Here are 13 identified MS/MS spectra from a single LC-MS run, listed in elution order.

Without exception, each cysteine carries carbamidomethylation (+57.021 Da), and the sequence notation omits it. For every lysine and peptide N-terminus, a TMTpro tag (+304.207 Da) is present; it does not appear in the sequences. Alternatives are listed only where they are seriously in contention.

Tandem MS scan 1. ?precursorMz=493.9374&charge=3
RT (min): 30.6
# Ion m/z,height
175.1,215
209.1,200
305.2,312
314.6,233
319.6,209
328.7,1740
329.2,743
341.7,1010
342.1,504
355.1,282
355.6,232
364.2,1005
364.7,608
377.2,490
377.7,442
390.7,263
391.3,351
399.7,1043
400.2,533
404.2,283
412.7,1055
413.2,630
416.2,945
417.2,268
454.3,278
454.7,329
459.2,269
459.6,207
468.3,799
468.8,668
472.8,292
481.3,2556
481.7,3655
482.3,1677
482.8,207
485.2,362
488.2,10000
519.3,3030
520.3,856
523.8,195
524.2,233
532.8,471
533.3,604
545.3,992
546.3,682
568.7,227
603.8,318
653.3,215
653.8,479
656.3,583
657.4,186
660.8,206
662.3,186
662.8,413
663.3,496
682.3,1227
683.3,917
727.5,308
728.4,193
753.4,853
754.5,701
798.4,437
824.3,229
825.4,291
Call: VDHAAHEAAVR
How sure: secure
Chemical formula: C57[13C]7H103N19[15N]2O19
Intensity explained: 63%
Assignments:
mz,ion
175.1,y1
416.2,y4
545.3,y5
682.3,y6
341.7,y6++
753.4,y7
377.2,y7++
824.3,y8
412.7,y8++
481.7,y9++
404.2,b1
519.3,b2
656.3,b3
328.7,b3++
727.5,b4
364.2,b4++
798.4,b5
399.7,b5++
468.3,b6++
532.8,b7++
603.8,b9++
488.2,precursor-H2O+++
417.2,y4 isotope
520.3,b2 isotope
657.4,b3 isotope

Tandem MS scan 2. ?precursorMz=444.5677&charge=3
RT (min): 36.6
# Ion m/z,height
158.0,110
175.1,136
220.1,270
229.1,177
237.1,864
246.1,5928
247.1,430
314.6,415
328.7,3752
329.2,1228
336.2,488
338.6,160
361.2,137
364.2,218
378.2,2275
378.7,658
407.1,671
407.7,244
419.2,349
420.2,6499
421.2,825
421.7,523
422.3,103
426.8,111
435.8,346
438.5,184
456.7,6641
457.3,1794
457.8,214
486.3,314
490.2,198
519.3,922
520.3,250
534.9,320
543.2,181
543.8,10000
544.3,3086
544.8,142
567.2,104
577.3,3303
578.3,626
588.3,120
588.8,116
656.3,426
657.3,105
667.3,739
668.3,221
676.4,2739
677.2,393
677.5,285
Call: DVHVSEDAR
How sure: secure
Chemical formula: C49[13C]7H91N15[15N]2O20
Intensity explained: 76%
Assignments:
mz,ion
246.1,y2
490.2,y4
577.3,y5
676.4,y6
407.1,y7++
456.7,y8++
420.2,b1
519.3,b2
656.3,b3
328.7,b3++
378.2,b4++
421.7,b5++
486.3,b6++
543.8,b7++
421.2,b1 isotope
520.3,b2 isotope
578.3,y5 isotope
657.3,b3 isotope

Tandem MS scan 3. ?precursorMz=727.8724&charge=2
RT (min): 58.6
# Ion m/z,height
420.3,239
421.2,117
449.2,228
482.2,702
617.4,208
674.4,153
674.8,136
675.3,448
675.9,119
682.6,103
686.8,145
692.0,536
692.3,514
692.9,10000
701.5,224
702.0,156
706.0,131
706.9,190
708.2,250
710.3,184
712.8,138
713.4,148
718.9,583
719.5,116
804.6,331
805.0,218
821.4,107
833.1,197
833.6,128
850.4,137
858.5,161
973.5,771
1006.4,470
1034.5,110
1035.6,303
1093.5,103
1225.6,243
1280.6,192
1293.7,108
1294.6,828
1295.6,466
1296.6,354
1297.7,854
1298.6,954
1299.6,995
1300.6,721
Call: GSPALQDCFR
How sure: probable
Chemical formula: C56[13C]7H100N16[15N]2O19S
Intensity explained: 15%
Assignments:
mz,ion
482.2,y3
1006.4,y8
449.2,b2
617.4,b4
858.5,b6
973.5,b7
1280.6,b9
708.2,y5-NH3
718.9,precursor-H2O++

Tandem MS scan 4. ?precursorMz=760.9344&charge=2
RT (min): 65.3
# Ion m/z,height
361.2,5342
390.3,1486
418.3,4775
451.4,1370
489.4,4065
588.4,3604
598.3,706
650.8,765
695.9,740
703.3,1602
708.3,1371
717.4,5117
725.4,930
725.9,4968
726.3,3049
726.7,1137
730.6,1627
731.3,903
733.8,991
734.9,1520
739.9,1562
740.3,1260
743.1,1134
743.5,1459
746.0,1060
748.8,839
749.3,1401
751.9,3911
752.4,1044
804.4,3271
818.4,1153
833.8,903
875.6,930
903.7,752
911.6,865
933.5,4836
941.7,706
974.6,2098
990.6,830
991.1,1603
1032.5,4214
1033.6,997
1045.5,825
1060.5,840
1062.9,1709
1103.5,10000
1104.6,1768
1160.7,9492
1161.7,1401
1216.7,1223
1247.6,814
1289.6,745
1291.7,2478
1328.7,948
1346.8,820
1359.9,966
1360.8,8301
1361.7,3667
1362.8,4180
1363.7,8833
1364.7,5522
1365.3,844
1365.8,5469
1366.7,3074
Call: LAVETGVADSVR
How sure: secure
Chemical formula: C59[13C]7H114N16[15N]2O22
Intensity explained: 47%
Assignments:
mz,ion
361.2,y3
703.3,y7
804.4,y8
933.5,y9
1032.5,y10
1103.5,y11
418.3,b1
489.4,b2
588.4,b3
717.4,b4
818.4,b5
875.6,b6
974.6,b7
1045.5,b8
1160.7,b9
1247.6,b10
1346.8,b11
1328.7,b11-H2O
390.3,a1
751.9,precursor-H2O++
1033.6,y10 isotope
1104.6,y11 isotope
1161.7,b9 isotope

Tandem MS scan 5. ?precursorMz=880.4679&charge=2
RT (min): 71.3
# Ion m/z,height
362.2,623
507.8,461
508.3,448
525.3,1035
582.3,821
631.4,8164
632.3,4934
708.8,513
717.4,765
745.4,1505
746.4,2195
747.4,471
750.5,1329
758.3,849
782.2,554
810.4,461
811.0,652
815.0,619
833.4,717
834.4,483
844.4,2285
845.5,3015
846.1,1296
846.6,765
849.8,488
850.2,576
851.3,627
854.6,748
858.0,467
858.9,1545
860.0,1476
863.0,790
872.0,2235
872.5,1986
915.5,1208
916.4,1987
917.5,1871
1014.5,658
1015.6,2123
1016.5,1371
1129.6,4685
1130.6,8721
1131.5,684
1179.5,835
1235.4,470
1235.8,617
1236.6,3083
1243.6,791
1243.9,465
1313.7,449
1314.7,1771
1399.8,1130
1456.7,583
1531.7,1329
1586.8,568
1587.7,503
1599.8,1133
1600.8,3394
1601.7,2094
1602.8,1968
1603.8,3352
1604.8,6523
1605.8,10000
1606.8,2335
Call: GYGYVAVDLAGTNR
How sure: secure
Chemical formula: C72[13C]7H123N19[15N]2O24
Intensity explained: 30%
Assignments:
mz,ion
631.4,y6
746.4,y7
845.5,y8
916.4,y9
1015.6,y10
1235.8,y12
362.2,b1
525.3,b2
582.3,b3
745.4,b4
844.4,b5
915.5,b6
1014.5,b7
1129.6,b8
1313.7,b10
717.4,a4
747.4,y7 isotope
1016.5,y10 isotope

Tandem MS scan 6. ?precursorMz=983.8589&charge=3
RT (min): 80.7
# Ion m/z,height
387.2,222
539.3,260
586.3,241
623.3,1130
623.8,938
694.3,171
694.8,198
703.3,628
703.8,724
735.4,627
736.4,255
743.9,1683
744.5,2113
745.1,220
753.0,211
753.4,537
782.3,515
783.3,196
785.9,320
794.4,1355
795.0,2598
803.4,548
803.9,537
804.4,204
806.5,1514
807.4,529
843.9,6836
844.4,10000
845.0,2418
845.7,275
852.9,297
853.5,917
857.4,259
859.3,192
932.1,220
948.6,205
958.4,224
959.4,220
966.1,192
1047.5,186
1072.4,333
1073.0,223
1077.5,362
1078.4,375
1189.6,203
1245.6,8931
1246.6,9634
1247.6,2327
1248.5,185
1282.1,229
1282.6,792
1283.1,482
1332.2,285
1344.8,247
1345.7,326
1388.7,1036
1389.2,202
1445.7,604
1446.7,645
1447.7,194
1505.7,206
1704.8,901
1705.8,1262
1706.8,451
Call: FSPVAPNTADTVTVPAGYEQNVVIR
How sure: probable
Chemical formula: C126[13C]7H210N32[15N]2O41
Intensity explained: 45%
Assignments:
mz,ion
387.2,y3
857.4,y7
1077.5,y9
1245.6,y11
623.3,y11++
1344.8,y12
1445.7,y13
1072.4,y20++
539.3,b2
735.4,b4
806.5,b5
1189.6,b9
753.0,b12++
803.4,b13++
1704.8,b14
852.9,b14++
1282.1,b22++
743.9,b12-H2O++
794.4,b13-H2O++
844.4,b14-H2O++
1388.7,b11-NH3 or b24++
736.4,b4 isotope
807.4,b5 isotope
1446.7,y13 isotope

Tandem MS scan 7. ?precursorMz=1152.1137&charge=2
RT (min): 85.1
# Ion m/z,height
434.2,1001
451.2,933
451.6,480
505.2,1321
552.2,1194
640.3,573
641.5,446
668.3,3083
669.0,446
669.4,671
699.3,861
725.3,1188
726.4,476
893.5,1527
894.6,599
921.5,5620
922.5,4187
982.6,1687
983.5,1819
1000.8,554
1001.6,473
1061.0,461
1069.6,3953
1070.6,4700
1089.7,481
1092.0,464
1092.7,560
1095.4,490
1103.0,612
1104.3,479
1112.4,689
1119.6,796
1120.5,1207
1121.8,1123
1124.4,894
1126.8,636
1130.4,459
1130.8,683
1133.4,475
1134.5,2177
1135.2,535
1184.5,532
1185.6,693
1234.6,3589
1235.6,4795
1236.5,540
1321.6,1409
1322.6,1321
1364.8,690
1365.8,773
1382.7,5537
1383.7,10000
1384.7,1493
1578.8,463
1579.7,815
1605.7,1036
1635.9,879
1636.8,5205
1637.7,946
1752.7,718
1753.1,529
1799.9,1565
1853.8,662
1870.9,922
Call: EAYGPVPTDSPWFTK
How sure: secure
Chemical formula: C96[13C]14H161N19[15N]4O30
Intensity explained: 45%
Assignments:
mz,ion
451.2,y1
552.2,y2
699.3,y3
982.6,y5
1069.6,y6
1184.5,y7
1382.7,y9
1578.8,y11
1635.9,y12
434.2,b1
505.2,b2
668.3,b3
725.3,b4
921.5,b6
1119.6,b8
1234.6,b9
1321.6,b10
1364.8,y9-H2O
1365.8,y9-NH3
640.3,a3
893.5,a6
726.4,b4 isotope
922.5,b6 isotope
1322.6,b10 isotope

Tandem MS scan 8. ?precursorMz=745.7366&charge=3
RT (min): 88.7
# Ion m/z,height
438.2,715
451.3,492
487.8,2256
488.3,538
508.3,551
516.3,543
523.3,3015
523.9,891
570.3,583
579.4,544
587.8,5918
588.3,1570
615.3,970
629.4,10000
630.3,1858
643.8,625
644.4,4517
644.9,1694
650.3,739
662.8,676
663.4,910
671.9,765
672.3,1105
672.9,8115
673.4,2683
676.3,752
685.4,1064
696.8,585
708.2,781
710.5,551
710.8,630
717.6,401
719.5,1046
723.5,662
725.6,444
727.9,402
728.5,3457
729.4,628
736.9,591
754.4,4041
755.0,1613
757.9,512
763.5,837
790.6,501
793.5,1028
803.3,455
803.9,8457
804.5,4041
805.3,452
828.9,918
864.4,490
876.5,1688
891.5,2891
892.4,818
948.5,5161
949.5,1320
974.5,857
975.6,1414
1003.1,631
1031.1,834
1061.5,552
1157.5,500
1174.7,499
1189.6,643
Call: AAVEEAVAELGYVPNTAAR
How sure: probable
Chemical formula: C92[13C]7H160N24[15N]2O32
Intensity explained: 60%
Assignments:
mz,ion
629.4,y6
728.5,y7
891.5,y8
948.5,y9
1061.5,y10
974.5,b7
487.8,b7++
1174.7,b9
587.8,b9++
644.4,b10++
672.9,b11++
754.4,b12++
803.9,b13++
1031.1,b18++
710.5,y7-H2O
630.3,y6 isotope
729.4,y7 isotope
892.4,y8 isotope
949.5,y9 isotope

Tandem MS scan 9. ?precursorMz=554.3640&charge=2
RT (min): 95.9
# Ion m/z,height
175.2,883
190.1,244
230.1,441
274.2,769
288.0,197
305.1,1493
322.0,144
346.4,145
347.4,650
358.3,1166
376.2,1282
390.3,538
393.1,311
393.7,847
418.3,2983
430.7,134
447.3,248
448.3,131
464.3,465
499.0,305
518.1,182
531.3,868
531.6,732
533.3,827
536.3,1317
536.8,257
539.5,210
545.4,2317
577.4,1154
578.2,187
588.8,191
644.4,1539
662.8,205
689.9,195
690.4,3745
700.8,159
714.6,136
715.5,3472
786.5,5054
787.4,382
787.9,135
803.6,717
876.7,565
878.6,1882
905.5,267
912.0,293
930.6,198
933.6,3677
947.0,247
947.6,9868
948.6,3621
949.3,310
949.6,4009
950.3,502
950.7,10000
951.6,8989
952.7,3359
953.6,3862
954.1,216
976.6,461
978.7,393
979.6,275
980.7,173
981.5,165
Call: LLLAAFR
How sure: secure
Chemical formula: C47[13C]7H91N11[15N]2O11
Intensity explained: 34%
Assignments:
mz,ion
175.2,y1
393.1,y3
464.3,y4
577.4,y5
690.4,y6
418.3,b1
531.3,b2
644.4,b3
715.5,b4
786.5,b5
933.6,b6
305.1,y2-NH3
376.2,y3-NH3
447.3,y4-NH3
390.3,a1
905.5,a6
545.4,precursor-H2O++
578.2,y5 isotope
787.4,b5 isotope

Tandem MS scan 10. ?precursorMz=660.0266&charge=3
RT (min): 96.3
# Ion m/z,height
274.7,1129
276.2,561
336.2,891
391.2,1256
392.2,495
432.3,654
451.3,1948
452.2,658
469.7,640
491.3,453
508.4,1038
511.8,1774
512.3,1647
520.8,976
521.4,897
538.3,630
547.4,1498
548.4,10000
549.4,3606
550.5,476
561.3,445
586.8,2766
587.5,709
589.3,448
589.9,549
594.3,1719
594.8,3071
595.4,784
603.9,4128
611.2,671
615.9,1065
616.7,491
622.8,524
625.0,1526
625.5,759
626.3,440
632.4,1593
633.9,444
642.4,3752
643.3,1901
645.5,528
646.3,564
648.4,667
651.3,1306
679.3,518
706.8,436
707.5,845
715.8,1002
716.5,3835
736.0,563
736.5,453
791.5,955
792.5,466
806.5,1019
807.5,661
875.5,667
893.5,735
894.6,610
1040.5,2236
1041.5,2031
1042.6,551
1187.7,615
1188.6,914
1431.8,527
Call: SVWESFFQDPK
How sure: secure
Chemical formula: C81[13C]14H138N16[15N]4O25
Intensity explained: 51%
Assignments:
mz,ion
451.3,y1
548.4,y2
274.7,y2++
791.5,y4
469.7,y5++
586.8,y7++
651.3,y8++
491.3,b2
806.5,b4
893.5,b5
1040.5,b6
520.8,b6++
1187.7,b7
594.8,b7++
715.8,b9++
645.5,y3-H2O
646.3,y3-NH3
642.4,y8-H2O++
875.5,b5-H2O
511.8,b6-H2O++
452.2,y1 isotope
549.4,y2 isotope
792.5,y4 isotope
807.5,b4 isotope

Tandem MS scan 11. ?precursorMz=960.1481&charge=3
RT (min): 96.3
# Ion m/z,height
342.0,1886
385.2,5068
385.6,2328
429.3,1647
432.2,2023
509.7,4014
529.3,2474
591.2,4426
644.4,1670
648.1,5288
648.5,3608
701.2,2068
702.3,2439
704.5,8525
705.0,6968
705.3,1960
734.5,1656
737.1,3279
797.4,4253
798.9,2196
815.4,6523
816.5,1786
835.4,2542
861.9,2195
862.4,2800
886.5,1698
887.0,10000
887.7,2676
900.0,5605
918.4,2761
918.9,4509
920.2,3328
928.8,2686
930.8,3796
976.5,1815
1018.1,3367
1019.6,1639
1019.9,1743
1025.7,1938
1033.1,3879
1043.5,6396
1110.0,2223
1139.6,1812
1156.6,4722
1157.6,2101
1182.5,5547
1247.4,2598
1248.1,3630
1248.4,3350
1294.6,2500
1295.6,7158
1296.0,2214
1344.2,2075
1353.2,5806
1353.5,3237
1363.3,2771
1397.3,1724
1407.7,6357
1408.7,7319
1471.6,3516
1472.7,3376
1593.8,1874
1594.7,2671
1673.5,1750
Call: SPEDIGDYLIGEEIDINGDGSPLR
How sure: secure
Chemical formula: C118[13C]7H197N29[15N]2O46
Intensity explained: 34%
Assignments:
mz,ion
385.2,y3
529.3,y5
644.4,y6
701.2,y7
815.4,y8
1043.5,y10
1156.6,y11
1471.6,y14
930.8,y17++
1294.6,b9
1407.7,b10
1593.8,b12
797.4,b12++
862.4,b13++
918.9,b14++
1248.1,b21++
1296.0,b22++
1139.6,y11-NH3
886.5,b6-NH3
816.5,y8 isotope
1157.6,y11 isotope
1472.7,y14 isotope

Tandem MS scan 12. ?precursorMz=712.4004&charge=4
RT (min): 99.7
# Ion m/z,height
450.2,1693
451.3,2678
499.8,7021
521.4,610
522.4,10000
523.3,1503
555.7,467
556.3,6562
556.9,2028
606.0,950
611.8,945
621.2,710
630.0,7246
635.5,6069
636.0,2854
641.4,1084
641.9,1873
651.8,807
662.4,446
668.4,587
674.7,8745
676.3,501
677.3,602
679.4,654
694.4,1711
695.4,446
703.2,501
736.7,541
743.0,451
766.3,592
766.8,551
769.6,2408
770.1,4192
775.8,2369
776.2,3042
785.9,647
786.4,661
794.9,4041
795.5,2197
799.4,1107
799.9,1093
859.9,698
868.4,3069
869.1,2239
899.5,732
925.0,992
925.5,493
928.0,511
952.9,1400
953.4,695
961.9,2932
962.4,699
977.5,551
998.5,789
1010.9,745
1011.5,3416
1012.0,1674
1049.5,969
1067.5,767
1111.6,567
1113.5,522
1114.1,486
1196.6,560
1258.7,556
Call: VDPPDAVLFPEEAAVVANSVAK
How sure: probable
Chemical formula: C117[13C]14H210N26[15N]4O39
Intensity explained: 36%
Assignments:
mz,ion
451.3,y1
522.4,y2
794.9,y13++
868.4,y14++
925.0,y15++
1067.5,y18++
899.5,b6
450.2,b6++
998.5,b7
499.8,b7++
1111.6,b8
1258.7,b9
630.0,b9++
743.0,b11++
928.0,b15++
523.3,y2 isotope

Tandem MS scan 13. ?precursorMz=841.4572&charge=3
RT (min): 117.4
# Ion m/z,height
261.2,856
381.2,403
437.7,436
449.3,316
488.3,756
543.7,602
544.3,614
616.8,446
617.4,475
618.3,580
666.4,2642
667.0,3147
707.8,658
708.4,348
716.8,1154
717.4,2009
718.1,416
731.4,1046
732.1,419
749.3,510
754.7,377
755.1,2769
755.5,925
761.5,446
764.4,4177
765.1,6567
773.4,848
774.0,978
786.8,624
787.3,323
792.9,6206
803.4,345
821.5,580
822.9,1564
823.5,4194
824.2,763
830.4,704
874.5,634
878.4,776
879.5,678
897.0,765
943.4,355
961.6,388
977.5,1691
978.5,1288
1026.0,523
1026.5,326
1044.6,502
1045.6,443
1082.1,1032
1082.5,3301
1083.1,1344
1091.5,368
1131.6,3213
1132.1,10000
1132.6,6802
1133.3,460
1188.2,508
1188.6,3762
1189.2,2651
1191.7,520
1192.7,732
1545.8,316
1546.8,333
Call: AGDAAALTEQVTIVFEELVIE
How sure: probable
Chemical formula: C107[13C]7H185N23[15N]2O38
Intensity explained: 38%
Assignments:
mz,ion
261.2,y2
731.4,y6
878.4,y7
977.5,y8
1191.7,y10
761.5,b6
874.5,b7
616.8,b10++
666.4,b11++
716.8,b12++
1545.8,b13
773.4,b13++
822.9,b14++
1082.5,b18++
1132.1,b19++
1188.6,b20++
764.4,b13-H2O++
978.5,y8 isotope
1546.8,b13 isotope

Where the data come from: The sample is from Streptomyces formicae. Sample conditions: material: whole-cell biomass; medium: SFM agar; time: 5 days growth. Protease: trypsin. Fragmentation: CID; instrument: Orbitrap Eclipse. Fragments were measured at unit resolution, so match them within 0.5 m/z.